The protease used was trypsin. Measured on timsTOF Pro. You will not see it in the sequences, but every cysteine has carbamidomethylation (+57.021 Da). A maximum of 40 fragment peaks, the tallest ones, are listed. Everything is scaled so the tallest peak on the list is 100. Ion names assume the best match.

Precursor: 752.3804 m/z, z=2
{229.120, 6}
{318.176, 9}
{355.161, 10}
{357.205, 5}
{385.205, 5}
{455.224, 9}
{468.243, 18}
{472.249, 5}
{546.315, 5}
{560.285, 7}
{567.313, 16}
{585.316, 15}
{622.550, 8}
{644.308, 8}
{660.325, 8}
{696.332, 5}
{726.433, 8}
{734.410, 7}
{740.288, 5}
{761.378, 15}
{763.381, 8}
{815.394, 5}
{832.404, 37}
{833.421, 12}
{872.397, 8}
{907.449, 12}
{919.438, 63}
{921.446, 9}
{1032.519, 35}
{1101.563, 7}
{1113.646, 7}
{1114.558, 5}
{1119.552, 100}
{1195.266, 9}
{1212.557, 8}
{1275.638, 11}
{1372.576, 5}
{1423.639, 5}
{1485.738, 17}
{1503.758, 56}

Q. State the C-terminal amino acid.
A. K (lysine).

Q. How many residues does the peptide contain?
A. 15 residues long.

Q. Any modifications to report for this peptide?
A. None to report.

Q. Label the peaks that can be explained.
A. y3 +GNK 318.176; y6 +DIN 660.325; y7 +T 761.378; y8 +A 832.404; y9 +S 919.438; y10 +I 1032.519; y11 +S 1119.552; y11++ 560.285; y13 +GV 1275.638; b2 +LD 229.120; b4 +GV 385.205; b5 +S 472.249; b6 +I 585.316; y8-NH3 815.394; y11-H2O 1101.563; b6-H2O 567.313; precursor 1503.758

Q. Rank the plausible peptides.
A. LDGVSISATDINGNK 99%

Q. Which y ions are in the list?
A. y3, y6, y7, y8, y9, y10, y11 and y13.

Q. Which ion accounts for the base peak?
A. m/z 1119.552 represents y11, namely the last 11 residues (SISATDINGNK), charge 1+.